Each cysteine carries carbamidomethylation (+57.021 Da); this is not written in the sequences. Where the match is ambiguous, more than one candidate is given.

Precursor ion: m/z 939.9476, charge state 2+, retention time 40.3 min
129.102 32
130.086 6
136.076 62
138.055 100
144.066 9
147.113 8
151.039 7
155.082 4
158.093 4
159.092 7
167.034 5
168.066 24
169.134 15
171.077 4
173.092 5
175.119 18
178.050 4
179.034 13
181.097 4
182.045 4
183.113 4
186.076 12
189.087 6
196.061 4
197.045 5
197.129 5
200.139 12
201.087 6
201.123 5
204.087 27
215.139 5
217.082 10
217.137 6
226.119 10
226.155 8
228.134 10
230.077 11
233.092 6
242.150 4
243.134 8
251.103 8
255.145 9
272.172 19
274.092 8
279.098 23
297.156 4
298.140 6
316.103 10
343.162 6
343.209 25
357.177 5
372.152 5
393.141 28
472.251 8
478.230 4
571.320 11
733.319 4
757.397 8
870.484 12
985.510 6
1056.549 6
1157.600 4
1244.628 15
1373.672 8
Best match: YDNLESTADLWVEAPR (prob. 0.99)
PTMs: none | Elemental formula: C83H123N21O29 | Monoisotopic mass: 1877.8796 Da | Mass error: +0.6 ppm | Order not fixed by the main ion series: Y1-D2
Annotation:
- 175.119: y1
- 272.172: y2
- 343.209: y3
- 472.251: y4
- 571.320: y5
- 757.397: y6
- 870.484: y7
- 985.510: y8
- 1056.549: y9
- 1157.600: y10
- 1244.628: y11
- 1373.672: y12
- 279.098: b2
- 393.141: b3
- 158.093: y1-NH3
- 255.145: y2-NH3
- 251.103: a2
- 298.140: EAP internal
- 343.162: DNL internal
- 357.177: NLE internal
- 136.076: immonium Y
- 159.092: immonium W

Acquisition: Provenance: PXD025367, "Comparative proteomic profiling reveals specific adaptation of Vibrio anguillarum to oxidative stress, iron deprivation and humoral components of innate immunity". Sample details: organism: Vibrio anguillarum. Digested with trypsin. The spectra come from Q Exactive, and fragmentation was by HCD.